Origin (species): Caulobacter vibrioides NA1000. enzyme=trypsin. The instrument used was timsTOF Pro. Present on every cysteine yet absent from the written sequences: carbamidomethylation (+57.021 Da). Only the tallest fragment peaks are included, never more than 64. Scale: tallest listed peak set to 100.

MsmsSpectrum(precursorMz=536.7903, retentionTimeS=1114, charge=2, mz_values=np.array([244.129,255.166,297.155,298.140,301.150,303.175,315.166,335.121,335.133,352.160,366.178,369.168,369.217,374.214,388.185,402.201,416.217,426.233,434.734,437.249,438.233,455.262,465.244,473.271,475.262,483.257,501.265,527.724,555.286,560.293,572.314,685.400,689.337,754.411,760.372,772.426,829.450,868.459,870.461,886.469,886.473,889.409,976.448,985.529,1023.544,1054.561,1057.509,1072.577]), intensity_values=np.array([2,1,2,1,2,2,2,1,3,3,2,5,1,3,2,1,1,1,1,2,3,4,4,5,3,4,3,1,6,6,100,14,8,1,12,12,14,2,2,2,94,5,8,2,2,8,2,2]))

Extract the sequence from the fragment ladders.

The precursor at m/z 536.7903 with charge 2+ has a neutral mass of 1071.566 Da.

y ladder, read from the C-terminal end, beginning with water plus a proton (19.018):
y2 303.175: +284.157 = a gap that may be Q + R (this step gives no order)
y3 374.214: +71.039 = A
y4 475.262: +101.048 = T
y5 572.314: +97.052 = P
y6 685.400: +113.086 = L/I
y7 772.426: +87.026 = S
y8 829.450: +57.024 = G
y9 886.473: +57.023 = G
From the last y ion up to MH+: 186.10 = a gap that may be S + V (this step gives no order)

The b ladder begins at 1.007 (a proton) and is read from the N-terminus:
b ion 244.129: +243.122 = a gap that may be D + K, or R + S (this step gives no order)
b ion 301.150: +57.021 = G
b ion 388.185: +87.035 = S
b ion 501.265: +113.080 = L/I

Sequence with mass gaps: [186.10 Da]GGSLPTA[284.157 Da]. Any L could be I.

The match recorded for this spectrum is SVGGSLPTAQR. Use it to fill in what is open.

Gap 186.10 -> SV (186.100)
Gap 284.157 -> QR (284.160)
Whole peptide: calculated 1071.567 Da, measured 1071.566.

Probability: 0.99
Fragment matches: 303.175 y(2), 374.214 y(3), 475.262 y(4), 572.314 y(5), 685.400 y(6), 772.426 y(7), 829.450 y(8), 886.473 y(9), 244.129 b(3), 301.150 b(4), 388.185 b(5), 501.265 b(6), 555.286 y(5)-NH3, 754.411 y(7)-H2O, 868.459 y(9)-H2O, 434.734 y(9)-H2O++, 483.257 b(6)-H2O, 473.271 a(6), 1072.577 p, 315.166 internal GGSL